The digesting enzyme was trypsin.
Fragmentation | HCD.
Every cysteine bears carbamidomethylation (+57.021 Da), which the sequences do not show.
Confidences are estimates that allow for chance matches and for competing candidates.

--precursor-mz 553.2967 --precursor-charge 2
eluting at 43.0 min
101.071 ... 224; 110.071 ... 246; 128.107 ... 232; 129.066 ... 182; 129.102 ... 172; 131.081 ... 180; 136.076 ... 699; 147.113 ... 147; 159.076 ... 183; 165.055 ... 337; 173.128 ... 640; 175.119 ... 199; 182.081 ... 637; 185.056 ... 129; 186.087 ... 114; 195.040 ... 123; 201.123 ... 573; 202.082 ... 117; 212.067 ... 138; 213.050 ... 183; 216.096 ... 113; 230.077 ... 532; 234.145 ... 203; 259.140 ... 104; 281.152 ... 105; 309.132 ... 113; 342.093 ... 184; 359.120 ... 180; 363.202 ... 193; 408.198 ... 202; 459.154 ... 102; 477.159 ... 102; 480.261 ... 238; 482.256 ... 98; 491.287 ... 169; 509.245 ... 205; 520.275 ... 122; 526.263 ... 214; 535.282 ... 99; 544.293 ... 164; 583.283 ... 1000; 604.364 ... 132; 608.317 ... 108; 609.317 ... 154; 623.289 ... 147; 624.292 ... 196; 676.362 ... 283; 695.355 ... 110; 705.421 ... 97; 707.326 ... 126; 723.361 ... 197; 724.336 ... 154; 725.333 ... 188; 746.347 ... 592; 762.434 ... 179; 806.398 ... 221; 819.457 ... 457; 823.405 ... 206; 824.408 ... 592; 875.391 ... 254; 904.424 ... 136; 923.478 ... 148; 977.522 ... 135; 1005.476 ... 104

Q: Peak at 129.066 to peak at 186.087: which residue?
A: Subtraction gives 57.021, which matches the residue mass of glycine (G) (57.021).

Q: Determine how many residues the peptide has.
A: It contains 13 residues.

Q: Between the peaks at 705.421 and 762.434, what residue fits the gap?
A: Between the peaks lies a gap of 57.013, matching glycine (G), for which the residue mass is 57.021.

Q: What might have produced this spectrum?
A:
1. GAGTGGTISGISK [near certain, 99%]

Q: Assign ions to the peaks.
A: 819.457: y9; 480.261: y11-18(2+); 101.071: a2; 234.145: y2; 129.066: b2; 762.434: y8; 129.102: y1-18; 491.287: y5; 544.293: prec-18(2+); 147.113: y1; 977.522: y11; 604.364: y6; 186.087: b3; 705.421: y7

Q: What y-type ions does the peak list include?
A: y1, y2, y5, y6, y7, y8, y9 and y11.

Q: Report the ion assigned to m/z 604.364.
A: m/z 604.364 is assigned as y6, that is, the last 6 residues (ISGISK), charge 1+.

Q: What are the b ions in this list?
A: b2 and b3.